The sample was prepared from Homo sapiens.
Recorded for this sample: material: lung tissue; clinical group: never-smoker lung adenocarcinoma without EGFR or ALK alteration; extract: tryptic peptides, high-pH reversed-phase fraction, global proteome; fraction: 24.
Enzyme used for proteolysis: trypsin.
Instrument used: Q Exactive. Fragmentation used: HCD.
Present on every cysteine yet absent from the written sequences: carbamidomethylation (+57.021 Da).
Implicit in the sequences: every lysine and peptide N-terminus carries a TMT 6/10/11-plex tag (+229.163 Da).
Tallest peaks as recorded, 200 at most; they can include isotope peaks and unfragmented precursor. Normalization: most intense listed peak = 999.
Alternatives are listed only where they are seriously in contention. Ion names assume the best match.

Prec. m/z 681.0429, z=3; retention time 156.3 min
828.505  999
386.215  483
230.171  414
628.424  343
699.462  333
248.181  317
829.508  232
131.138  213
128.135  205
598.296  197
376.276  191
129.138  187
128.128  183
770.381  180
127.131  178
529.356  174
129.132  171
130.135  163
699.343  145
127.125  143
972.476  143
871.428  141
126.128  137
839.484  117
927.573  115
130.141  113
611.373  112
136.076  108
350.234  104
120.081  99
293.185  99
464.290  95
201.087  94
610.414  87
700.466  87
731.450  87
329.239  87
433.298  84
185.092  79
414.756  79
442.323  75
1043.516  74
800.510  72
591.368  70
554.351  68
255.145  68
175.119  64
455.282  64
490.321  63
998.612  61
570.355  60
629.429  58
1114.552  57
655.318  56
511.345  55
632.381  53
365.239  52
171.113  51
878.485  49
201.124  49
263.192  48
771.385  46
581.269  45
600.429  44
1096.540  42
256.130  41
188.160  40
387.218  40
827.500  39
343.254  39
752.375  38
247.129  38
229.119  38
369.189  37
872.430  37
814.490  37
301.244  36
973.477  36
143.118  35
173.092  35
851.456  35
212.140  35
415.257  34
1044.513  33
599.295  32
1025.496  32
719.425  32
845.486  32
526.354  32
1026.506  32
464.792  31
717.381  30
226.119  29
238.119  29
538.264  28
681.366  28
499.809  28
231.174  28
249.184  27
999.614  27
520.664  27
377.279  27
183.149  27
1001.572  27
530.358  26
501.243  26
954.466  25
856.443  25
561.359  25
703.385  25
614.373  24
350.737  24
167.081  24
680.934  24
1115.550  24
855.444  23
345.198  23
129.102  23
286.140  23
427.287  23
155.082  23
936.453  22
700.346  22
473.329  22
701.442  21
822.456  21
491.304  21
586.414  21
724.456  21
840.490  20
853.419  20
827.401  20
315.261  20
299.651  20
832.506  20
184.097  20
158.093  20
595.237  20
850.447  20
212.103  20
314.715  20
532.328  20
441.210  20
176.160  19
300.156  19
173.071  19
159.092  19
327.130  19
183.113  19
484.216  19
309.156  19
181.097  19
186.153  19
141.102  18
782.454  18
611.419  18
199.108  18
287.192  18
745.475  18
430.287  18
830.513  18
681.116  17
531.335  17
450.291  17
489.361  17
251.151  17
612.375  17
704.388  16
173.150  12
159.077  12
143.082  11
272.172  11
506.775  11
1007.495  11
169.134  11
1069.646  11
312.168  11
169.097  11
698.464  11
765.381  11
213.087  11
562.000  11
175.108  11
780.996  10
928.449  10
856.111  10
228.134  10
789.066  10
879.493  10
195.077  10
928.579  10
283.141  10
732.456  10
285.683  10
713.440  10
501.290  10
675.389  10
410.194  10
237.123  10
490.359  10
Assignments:
m/z 175.119: y_1
m/z 272.172: y_2
m/z 386.215: y_4
m/z 501.243: y_5
m/z 598.296: y_6
m/z 299.651: y_6 2+
m/z 699.343: y_7
m/z 770.381: y_8
m/z 871.428: y_9
m/z 972.476: y_10
m/z 1043.516: y_11
m/z 1114.552: y_12
m/z 329.239: b_1
m/z 442.323: b_2
m/z 529.356: b_3
m/z 628.424: b_4
m/z 699.462: b_5
m/z 828.505: b_6
m/z 927.573: b_7
m/z 998.612: b_8
m/z 1069.646: b_9
m/z 158.093: y_1-NH3
m/z 255.145: y_2-NH3
m/z 312.168: y_3-NH3
m/z 369.189: y_4-NH3
m/z 484.216: y_5-NH3
m/z 581.269: y_6-NH3
m/z 752.375: y_8-H2O
m/z 853.419: y_9-H2O
m/z 954.466: y_10-H2O
m/z 1025.496: y_11-H2O
m/z 1096.540: y_12-H2O
m/z 511.345: b_3-H2O
m/z 610.414: b_4-H2O
m/z 301.244: a_1
m/z 600.429: a_4
m/z 800.510: a_6
m/z 143.082: AA internal
m/z 143.118: VA-CO internal
m/z 155.082: GP internal
m/z 171.113: VA internal
m/z 173.092: AT internal
m/z 181.097: TP-H2O internal
m/z 183.113: LS-H2O internal
m/z 185.092: PD-CO internal
m/z 199.108: TP internal
m/z 201.087: AE internal
m/z 201.124: LS internal
m/z 212.103: GGP internal
m/z 213.087: PD internal
m/z 229.119: EV internal
m/z 300.156: VAE internal
m/z 327.130: PDGG internal
m/z 230.171: whole tag
m/z 126.128: reporter
m/z 127.125: reporter
m/z 127.131: reporter
m/z 128.128: reporter
m/z 128.135: reporter
m/z 129.132: reporter
m/z 129.138: reporter
m/z 130.135: reporter
m/z 130.141: reporter
m/z 131.138: reporter
m/z 231.174: whole tag isotope
m/z 387.218: y_4 isotope
m/z 530.358: b_3 isotope
m/z 599.295: y_6 isotope
m/z 611.419: b_4-H2O isotope
m/z 629.429: b_4 isotope
m/z 700.346: y_7 isotope
m/z 700.466: b_5 isotope
m/z 771.385: y_8 isotope
m/z 829.508: b_6 isotope
m/z 830.513: b_6 2nd isotope
m/z 872.430: y_9 isotope
m/z 928.579: b_7 isotope
m/z 973.477: y_10 isotope
m/z 999.614: b_8 isotope
m/z 1026.506: y_11-H2O isotope
m/z 1044.513: y_11 isotope
m/z 1115.550: y_12 isotope
Top hit: VLSVAEVAATTATPDGGPR
Certainty: 99%
Calculated monoisotopic mass: 2040.1054 Da
Precursor mass error: +0.7 ppm
Explained intensity: 66%
Backbone bonds with an ion: 17 of 18
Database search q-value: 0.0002
Species: Homo sapiens
Observed mass: 2040.107 Da
Stretches of unproven order: none
Probably co-isolated: GPAVGIDLGTTYSCVGVFQHGK, charge 4, m/z 681.12; its peaks: y_1 376.276, y_2 433.298, b_3 455.282, b_4 554.351, y_3 570.355, b_5 611.373, b_6 724.456, b_7 839.484, y_5 845.486, y_7 1001.572